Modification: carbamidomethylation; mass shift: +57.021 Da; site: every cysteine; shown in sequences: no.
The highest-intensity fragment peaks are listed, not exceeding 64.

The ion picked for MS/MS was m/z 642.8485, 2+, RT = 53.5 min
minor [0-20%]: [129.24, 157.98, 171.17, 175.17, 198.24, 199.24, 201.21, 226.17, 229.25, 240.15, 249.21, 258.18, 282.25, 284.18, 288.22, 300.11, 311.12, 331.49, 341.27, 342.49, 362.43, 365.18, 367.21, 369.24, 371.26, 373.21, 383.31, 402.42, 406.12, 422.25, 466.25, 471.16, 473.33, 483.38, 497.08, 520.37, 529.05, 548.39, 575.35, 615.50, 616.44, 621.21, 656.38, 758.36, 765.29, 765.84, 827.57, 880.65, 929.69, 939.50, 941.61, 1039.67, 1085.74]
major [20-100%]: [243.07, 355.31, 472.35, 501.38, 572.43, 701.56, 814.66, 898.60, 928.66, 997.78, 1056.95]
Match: VEQNLEAVNLR (confident, 99%)
Molecular formula: C54H93N17O19
Precursor mass error: -0.7 ppm
Explained intensity: 38%
Bond coverage: 9 of 10
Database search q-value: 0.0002
Source protein: Histidine utilization repressor HutC, putative (DR_0265, Q9RXP4)
Protein positions: 195-205
Precursor neutral mass: 1283.682 Da
Assigned peaks:
mz,ion
175.17,y1
288.22,y2
402.42,y3
501.38,y4
572.43,y5
701.56,y6
814.66,y7
928.66,y8
1056.95,y9
529.05,y9(2+)
229.25,b2
471.16,b4
997.78,b9
483.38,y4-H2O
1039.67,y9-NH3
201.21,a2
929.69,y8 M+1

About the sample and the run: The sample originates from Deinococcus radiodurans R1 = ATCC 13939 = DSM 20539. The sample: strain: R1 (ATCC 13939); material: whole-cell lysate; genotype: wild type; treatment: 8-oxoG-modified RNA bait; medium: TGY; time: harvested at OD600 0.8; extract: RNA affinity pull-down eluate. Digestion of the proteins employed trypsin. Fragmented using HCD. Expect fragment mass errors of up to 0.5 m/z.